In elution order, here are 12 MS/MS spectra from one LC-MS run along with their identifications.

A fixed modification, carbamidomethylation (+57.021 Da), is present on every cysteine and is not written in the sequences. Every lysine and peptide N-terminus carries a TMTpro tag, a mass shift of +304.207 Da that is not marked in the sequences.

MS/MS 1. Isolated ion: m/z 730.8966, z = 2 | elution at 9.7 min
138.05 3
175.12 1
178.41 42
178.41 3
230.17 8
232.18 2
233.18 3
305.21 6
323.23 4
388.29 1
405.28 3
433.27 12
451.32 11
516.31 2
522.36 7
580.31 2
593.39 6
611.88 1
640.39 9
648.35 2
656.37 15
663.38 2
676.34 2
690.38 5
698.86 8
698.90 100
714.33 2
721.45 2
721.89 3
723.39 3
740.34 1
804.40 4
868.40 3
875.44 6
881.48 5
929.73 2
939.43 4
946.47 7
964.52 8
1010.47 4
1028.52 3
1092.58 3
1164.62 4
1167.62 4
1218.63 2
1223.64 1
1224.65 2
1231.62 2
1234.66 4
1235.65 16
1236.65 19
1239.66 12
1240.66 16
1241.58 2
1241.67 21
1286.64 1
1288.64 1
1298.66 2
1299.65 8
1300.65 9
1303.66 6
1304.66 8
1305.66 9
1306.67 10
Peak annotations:
m/z 451.32: y1
m/z 522.36: y2
m/z 593.39: y3
m/z 721.45: y4
m/z 881.48: y5
m/z 1028.52: y6
m/z 433.27: b1
m/z 580.31: b2
m/z 740.34: b3
m/z 868.40: b4
m/z 939.43: b5
m/z 1010.47: b6
m/z 964.52: y6-CH4SO
m/z 516.31: b2-CH4SO
m/z 676.34: b3-CH4SO
m/z 804.40: b4-CH4SO
m/z 875.44: b5-CH4SO
m/z 946.47: b6-CH4SO
m/z 405.28: a1
m/z 698.90: prec-CH4SO^2
m/z 721.89: prec-H2O^2
m/z 305.21: whole tag
Top candidate: QM(ox)CQAAK, probability 90%
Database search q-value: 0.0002
Neutral mass: 1459.779 Da

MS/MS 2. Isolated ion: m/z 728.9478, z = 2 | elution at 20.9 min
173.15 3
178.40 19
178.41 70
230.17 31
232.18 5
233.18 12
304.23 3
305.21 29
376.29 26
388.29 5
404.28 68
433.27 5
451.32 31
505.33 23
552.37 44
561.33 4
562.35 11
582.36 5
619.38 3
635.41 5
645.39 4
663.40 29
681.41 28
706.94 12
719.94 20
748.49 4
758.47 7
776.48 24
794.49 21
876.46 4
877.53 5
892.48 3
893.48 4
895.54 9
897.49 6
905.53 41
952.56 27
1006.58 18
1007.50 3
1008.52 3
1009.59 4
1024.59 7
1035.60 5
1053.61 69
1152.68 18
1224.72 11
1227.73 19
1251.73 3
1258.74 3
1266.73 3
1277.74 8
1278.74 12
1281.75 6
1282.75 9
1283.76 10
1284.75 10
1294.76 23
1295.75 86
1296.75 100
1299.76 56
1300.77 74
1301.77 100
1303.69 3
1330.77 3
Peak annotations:
m/z 451.32: y1
m/z 552.37: y2
m/z 681.41: y3
m/z 794.49: y4
m/z 895.54: y5
m/z 952.56: y6
m/z 1053.61: y7
m/z 404.28: b1
m/z 505.33: b2
m/z 562.35: b3
m/z 663.40: b4
m/z 776.48: b5
m/z 905.53: b6
m/z 1006.58: b7
m/z 877.53: y5-H2O
m/z 1035.60: y7-H2O
m/z 645.39: b4-H2O
m/z 758.47: b5-H2O
m/z 376.29: a1
m/z 635.41: a4
m/z 748.49: a5
m/z 719.94: prec-H2O^2
m/z 305.21: whole tag
Top candidate: VTGTLETK, probability 99%
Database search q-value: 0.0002
Neutral mass: 1455.881 Da

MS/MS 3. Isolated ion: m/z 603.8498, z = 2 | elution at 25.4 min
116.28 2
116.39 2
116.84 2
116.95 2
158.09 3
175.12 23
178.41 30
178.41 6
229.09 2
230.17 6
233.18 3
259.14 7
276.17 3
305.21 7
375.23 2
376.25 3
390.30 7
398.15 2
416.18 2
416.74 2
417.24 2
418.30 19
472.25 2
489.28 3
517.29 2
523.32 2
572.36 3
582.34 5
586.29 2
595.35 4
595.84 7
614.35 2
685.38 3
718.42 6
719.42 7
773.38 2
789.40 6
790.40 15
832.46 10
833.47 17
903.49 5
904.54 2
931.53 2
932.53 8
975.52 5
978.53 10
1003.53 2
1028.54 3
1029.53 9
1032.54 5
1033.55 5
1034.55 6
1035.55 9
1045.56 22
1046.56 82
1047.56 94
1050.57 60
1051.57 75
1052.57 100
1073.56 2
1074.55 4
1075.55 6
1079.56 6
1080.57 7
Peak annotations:
m/z 175.12: y1
m/z 276.17: y2
m/z 375.23: y3
m/z 489.28: y4
m/z 789.40: y6
m/z 418.30: b1
m/z 718.42: b3
m/z 832.46: b4
m/z 931.53: b5
m/z 158.09: y1-NH3
m/z 259.14: y2-NH3
m/z 472.25: y4-NH3
m/z 586.29: y5-NH3
m/z 390.30: a1
m/z 305.21: whole tag
Top candidate: IWNNVTR, probability 90%
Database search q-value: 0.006
Neutral mass: 1205.685 Da

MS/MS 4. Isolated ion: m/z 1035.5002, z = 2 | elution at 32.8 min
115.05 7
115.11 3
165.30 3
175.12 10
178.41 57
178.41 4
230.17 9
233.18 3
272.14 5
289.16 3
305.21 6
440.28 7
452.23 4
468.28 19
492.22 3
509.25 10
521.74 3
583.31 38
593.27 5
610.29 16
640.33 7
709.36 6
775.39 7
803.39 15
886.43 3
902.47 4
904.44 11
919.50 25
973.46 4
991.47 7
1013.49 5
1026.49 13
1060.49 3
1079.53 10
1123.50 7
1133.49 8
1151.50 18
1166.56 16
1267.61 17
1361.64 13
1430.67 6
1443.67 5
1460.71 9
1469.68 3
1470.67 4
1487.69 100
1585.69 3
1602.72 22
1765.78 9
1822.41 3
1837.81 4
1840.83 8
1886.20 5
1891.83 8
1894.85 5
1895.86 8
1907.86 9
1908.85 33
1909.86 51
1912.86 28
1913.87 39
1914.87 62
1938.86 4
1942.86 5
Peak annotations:
m/z 175.12: y1
m/z 289.16: y2
m/z 452.23: y3
m/z 509.25: y4
m/z 610.29: y5
m/z 709.36: y6
m/z 919.50: y8
m/z 1079.53: y9
m/z 1166.56: y10
m/z 1267.61: y11
m/z 1430.67: y12
m/z 1487.69: y13
m/z 1602.72: y14
m/z 468.28: b1
m/z 583.31: b2
m/z 640.33: b3
m/z 803.39: b4
m/z 904.44: b5
m/z 991.47: b6
m/z 1151.50: b7
m/z 1361.64: b9
m/z 1460.71: b10
m/z 272.14: y2-NH3
m/z 492.22: y4-NH3
m/z 593.27: y5-NH3
m/z 902.47: y8-NH3
m/z 1469.68: y13-H2O
m/z 1470.67: y13-NH3
m/z 1585.69: y14-NH3
m/z 886.43: b5-H2O
m/z 973.46: b6-H2O
m/z 1133.49: b7-H2O
m/z 440.28: a1
m/z 775.39: a4
m/z 1123.50: a7
m/z 1026.49: prec-H2O^2
m/z 305.21: whole tag
Top candidate: YDGYTSCPLVTGYNR, probability 99%
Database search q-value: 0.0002
Neutral mass: 2068.986 Da

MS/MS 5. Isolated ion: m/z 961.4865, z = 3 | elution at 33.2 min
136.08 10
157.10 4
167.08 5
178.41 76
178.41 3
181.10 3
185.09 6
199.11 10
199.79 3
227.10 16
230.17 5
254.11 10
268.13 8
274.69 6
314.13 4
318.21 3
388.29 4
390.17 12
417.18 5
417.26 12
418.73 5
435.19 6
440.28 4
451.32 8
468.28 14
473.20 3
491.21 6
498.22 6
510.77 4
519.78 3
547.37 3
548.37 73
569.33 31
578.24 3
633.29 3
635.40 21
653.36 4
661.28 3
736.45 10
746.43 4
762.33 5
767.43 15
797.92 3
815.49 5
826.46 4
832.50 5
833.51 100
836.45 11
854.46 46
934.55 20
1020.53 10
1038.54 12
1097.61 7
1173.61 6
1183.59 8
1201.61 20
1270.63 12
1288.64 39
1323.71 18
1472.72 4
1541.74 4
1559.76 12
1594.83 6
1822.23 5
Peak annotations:
m/z 451.32: y1
m/z 548.37: y2
m/z 274.69: y2^2
m/z 635.40: y3
m/z 318.21: y3^2
m/z 736.45: y4
m/z 833.51: y5
m/z 417.26: y5^2
m/z 934.55: y6
m/z 1097.61: y7
m/z 1323.71: y9
m/z 1594.83: y12
m/z 797.92: y12^2
m/z 468.28: b1
m/z 569.33: b2
m/z 767.43: b4
m/z 854.46: b5
m/z 1038.54: b7
m/z 1201.61: b8
m/z 1288.64: b9
m/z 1472.72: b11
m/z 1559.76: b12
m/z 815.49: y5-H2O
m/z 653.36: y9-H2O^2
m/z 836.45: b5-H2O
m/z 1020.53: b7-H2O
m/z 1183.59: b8-H2O
m/z 1270.63: b9-H2O
m/z 1541.74: b12-H2O
m/z 440.28: a1
m/z 826.46: a5
m/z 1173.61: a8
m/z 157.10: int. SP-CO
m/z 167.08: int. SP-H2O
m/z 181.10: int. TP-H2O
m/z 185.09: int. SP
m/z 199.11: int. TP
m/z 227.10: int. PE
m/z 314.13: int. SPE
m/z 390.17: int. PEY
m/z 435.19: int. SPSY
m/z 491.21: int. PEYT
m/z 498.22: int. PSSPE
m/z 633.29: int. PTSPSY
m/z 661.28: int. PSSPEY
m/z 136.08: Y immonium
Top candidate: YTPTSPSYSPSSPEYTPTSPK, probability 90%
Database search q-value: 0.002
Neutral mass: 2881.438 Da

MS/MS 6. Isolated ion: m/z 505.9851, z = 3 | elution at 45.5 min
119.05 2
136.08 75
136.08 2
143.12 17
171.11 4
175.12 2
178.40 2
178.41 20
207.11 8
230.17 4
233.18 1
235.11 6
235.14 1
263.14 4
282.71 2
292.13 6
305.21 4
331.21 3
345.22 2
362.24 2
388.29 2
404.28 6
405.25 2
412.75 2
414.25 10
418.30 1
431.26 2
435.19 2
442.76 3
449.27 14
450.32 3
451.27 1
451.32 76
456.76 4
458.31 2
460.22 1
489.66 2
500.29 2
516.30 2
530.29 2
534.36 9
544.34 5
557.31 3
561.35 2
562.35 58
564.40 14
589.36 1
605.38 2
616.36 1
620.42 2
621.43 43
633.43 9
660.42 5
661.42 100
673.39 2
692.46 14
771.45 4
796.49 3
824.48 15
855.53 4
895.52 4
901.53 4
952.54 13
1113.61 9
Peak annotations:
m/z 451.32: y1
m/z 564.40: y2
m/z 282.71: y2^2
m/z 621.43: y3
m/z 692.46: y4
m/z 855.53: y5
m/z 362.24: b1
m/z 449.27: b2
m/z 562.35: b3
m/z 661.42: b4
m/z 824.48: b5
m/z 895.52: b6
m/z 952.54: b7
m/z 431.26: b2-H2O
m/z 544.34: b3-H2O
m/z 534.36: a3
m/z 633.43: a4
m/z 796.49: a5
m/z 143.12: int. GI-CO
m/z 171.11: int. GI
m/z 207.11: int. YA-CO
m/z 235.11: int. YA
m/z 235.14: int. VY-CO
m/z 263.14: int. VY
m/z 292.13: int. YAG
m/z 136.08: Y immonium
m/z 305.21: whole tag
Top candidate: GSLVYAGIK, probability 99%
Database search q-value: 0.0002
Neutral mass: 1514.933 Da

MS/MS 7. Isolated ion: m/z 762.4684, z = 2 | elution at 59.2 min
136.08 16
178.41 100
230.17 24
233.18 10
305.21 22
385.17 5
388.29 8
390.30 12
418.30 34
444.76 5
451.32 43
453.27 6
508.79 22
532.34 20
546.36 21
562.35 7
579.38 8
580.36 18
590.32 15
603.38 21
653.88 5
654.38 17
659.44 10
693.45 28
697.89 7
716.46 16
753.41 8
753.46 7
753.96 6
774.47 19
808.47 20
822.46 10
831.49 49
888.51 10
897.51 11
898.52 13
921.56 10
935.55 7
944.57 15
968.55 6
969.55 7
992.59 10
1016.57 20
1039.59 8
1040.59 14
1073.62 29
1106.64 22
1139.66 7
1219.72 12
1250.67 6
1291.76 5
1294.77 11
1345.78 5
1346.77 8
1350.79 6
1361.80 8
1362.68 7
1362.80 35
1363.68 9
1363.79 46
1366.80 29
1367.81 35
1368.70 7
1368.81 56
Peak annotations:
m/z 451.32: y1
m/z 580.36: y2
m/z 693.45: y3
m/z 808.47: y4
m/z 921.56: y5
m/z 992.59: y6
m/z 1106.64: y7
m/z 418.30: b1
m/z 532.34: b2
m/z 603.38: b3
m/z 716.46: b4
m/z 831.49: b5
m/z 944.57: b6
m/z 1073.62: b7
m/z 562.35: y2-H2O
m/z 390.30: a1
m/z 753.46: prec-H2O^2
m/z 753.96: prec-NH3^2
m/z 305.21: whole tag
Top candidate: LNALDLEK, probability 99%
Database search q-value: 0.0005
Neutral mass: 1522.922 Da

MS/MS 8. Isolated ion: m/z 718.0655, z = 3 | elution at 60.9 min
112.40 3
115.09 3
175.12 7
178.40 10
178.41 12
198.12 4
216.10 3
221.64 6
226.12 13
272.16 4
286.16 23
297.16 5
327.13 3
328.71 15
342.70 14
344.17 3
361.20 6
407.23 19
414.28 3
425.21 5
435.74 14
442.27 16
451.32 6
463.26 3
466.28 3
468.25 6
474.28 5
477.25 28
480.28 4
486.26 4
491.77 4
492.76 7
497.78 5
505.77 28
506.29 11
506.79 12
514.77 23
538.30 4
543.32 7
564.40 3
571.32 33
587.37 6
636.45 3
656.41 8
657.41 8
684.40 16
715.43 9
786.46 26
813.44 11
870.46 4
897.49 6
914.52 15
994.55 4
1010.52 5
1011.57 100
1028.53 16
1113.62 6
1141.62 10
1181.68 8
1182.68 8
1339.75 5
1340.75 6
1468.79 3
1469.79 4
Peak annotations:
m/z 175.12: y1
m/z 361.20: y2
m/z 474.28: y3
m/z 587.37: y4
m/z 715.43: y5
m/z 786.46: y6
m/z 914.52: y7
m/z 1011.57: y8
m/z 506.29: y8^2
m/z 1181.68: y10
m/z 1339.75: y12
m/z 1468.79: y13
m/z 442.27: b1
m/z 221.64: b1^2
m/z 571.32: b2
m/z 286.16: b2^2
m/z 684.40: b3
m/z 342.70: b3^2
m/z 813.44: b4
m/z 407.23: b4^2
m/z 870.46: b5
m/z 435.74: b5^2
m/z 486.26: b6^2
m/z 1028.53: b7
m/z 514.77: b7^2
m/z 1141.62: b8
m/z 344.17: y2-NH3
m/z 897.49: y7-NH3
m/z 994.55: y8-NH3
m/z 497.78: y8-NH3^2
m/z 477.25: b6-H2O^2
m/z 1010.52: b7-H2O
m/z 505.77: b7-H2O^2
m/z 414.28: a1
m/z 543.32: a2
m/z 656.41: a3
m/z 1113.62: a8
m/z 198.12: int. PQ-CO
m/z 216.10: int. GTG
m/z 226.12: int. PQ
m/z 297.16: int. PQA
m/z 425.21: int. PQAQ
m/z 538.30: int. PQAQL
m/z 506.79: y8^2 iso1
m/z 1182.68: y10 iso1
m/z 1340.75: y12 iso1
m/z 1469.79: y13 iso1
Top candidate: HEIEGTGLPQAQLLWR, probability 99%
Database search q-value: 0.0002
Neutral mass: 2151.175 Da

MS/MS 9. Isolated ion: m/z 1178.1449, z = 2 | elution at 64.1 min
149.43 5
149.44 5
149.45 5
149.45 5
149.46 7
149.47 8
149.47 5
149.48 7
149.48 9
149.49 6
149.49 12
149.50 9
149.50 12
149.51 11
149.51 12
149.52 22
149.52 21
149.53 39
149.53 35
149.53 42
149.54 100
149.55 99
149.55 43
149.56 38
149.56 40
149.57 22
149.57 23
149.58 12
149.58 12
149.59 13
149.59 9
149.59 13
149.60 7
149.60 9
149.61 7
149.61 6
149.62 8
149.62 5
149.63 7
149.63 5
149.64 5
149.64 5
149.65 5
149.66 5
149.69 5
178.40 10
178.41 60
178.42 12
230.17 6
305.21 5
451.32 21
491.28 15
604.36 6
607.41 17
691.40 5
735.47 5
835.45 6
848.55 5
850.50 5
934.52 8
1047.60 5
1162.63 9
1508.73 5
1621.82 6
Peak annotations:
m/z 451.32: y1
m/z 607.41: y3
m/z 735.47: y4
m/z 848.55: y5
m/z 491.28: b2
m/z 604.36: b3
m/z 691.40: b4
m/z 835.45: b6
m/z 934.52: b7
m/z 1047.60: b8
m/z 1162.63: b9
m/z 305.21: whole tag
Top candidate: ADLSGSVLDCANLQGVK, probability 90%
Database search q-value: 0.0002
Neutral mass: 2354.275 Da

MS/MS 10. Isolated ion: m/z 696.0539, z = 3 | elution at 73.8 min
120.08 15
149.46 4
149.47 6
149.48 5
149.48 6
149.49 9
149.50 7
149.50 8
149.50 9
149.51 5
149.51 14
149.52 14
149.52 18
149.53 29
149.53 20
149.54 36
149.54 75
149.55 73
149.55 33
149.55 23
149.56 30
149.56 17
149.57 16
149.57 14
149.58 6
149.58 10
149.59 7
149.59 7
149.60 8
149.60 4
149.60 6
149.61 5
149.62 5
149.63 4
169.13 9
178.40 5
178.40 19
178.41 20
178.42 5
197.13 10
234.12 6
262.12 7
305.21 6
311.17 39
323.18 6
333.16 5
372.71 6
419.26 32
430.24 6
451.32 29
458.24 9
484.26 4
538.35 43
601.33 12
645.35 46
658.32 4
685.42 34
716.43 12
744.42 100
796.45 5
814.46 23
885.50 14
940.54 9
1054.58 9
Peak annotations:
m/z 451.32: y1
m/z 538.35: y2
m/z 685.42: y3
m/z 814.46: y4
m/z 885.50: y5
m/z 419.26: b1
m/z 645.35: b3
m/z 744.42: b4
m/z 940.54: b6
m/z 1054.58: b7
m/z 796.45: y4-H2O
m/z 716.43: a4
m/z 311.17: int. PVN
m/z 333.16: int. NFA
m/z 458.24: int. PVNF
m/z 658.32: int. PVNFAE
m/z 120.08: F immonium
m/z 305.21: whole tag
Top candidate: NPEVPVNFAEFSK, probability 99%
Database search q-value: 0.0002
Neutral mass: 2085.140 Da

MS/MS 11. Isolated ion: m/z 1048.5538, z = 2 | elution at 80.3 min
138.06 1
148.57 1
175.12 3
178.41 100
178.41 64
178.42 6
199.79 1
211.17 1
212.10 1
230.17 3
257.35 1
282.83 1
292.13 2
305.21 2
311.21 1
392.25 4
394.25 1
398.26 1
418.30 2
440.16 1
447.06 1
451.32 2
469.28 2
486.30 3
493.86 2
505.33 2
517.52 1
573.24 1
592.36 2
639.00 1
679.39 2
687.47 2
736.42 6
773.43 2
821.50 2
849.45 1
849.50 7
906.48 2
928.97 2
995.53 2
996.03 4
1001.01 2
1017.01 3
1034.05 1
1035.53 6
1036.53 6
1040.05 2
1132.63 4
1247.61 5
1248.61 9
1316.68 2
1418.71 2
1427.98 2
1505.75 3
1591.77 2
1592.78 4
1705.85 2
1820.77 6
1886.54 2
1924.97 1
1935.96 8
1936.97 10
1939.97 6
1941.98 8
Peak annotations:
m/z 175.12: y1
m/z 486.30: y4
m/z 906.48: y7
m/z 1035.53: y8
m/z 1247.61: y10
m/z 1591.77: y14
m/z 392.25: b1
m/z 505.33: b2
m/z 592.36: b3
m/z 679.39: b4
m/z 736.42: b5
m/z 849.50: b6
m/z 469.28: y4-NH3
m/z 1592.78: b12-H2O
m/z 821.50: a6
m/z 305.21: whole tag
m/z 1036.53: y8 iso1
Top candidate: SLSSGIPDEFICPITR, probability 90%
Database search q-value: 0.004
Neutral mass: 2095.093 Da

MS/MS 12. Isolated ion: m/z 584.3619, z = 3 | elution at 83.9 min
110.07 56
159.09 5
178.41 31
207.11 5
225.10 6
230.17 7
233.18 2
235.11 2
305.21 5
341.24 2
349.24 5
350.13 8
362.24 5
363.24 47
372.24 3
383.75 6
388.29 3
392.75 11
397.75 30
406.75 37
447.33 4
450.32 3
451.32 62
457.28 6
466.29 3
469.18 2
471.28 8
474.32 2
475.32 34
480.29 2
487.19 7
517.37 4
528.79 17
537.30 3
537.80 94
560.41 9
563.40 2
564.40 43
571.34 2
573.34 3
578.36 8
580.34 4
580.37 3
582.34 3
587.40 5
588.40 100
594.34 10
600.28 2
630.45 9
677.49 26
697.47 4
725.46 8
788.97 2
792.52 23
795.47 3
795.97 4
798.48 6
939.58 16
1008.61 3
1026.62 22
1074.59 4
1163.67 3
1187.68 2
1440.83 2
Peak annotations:
m/z 451.32: y1
m/z 564.40: y2
m/z 677.49: y3
m/z 792.52: y4
m/z 939.58: y5
m/z 1026.62: y6
m/z 1163.67: y7
m/z 582.34: y7^2
m/z 362.24: b1
m/z 475.32: b2
m/z 588.40: b3
m/z 725.46: b4
m/z 363.24: b4^2
m/z 406.75: b5^2
m/z 480.29: b6^2
m/z 1074.59: b7
m/z 537.80: b7^2
m/z 1187.68: b8
m/z 594.34: b8^2
m/z 1008.61: y6-H2O
m/z 573.34: y7-H2O^2
m/z 397.75: b5-H2O^2
m/z 471.28: b6-H2O^2
m/z 528.79: b7-H2O^2
m/z 447.33: a2
m/z 560.41: a3
m/z 697.47: a4
m/z 578.36: prec-H2O^3
m/z 207.11: int. SF-CO
m/z 225.10: int. HS
m/z 235.11: int. SF
m/z 350.13: int. SFD
m/z 487.19: int. HSFD
m/z 110.07: H immonium
m/z 305.21: whole tag
Top candidate: GLLHSFDLLK, probability 99%
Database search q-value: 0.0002
Neutral mass: 1750.064 Da

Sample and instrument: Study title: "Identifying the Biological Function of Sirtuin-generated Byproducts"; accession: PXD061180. The analysed material came from Homo sapiens. Sample conditions: strain: HCT116; material: cell lysate; extract: soluble fraction after 48-58 °C heat gradient; multiplexed treatments: water control, O-acetyl-ADP-ribose, ADP-ribose, nicotinamide, NAD, AMP (1 mM each). Digestion enzyme: trypsin. Acquisition: HCD on Orbitrap Fusion Lumos.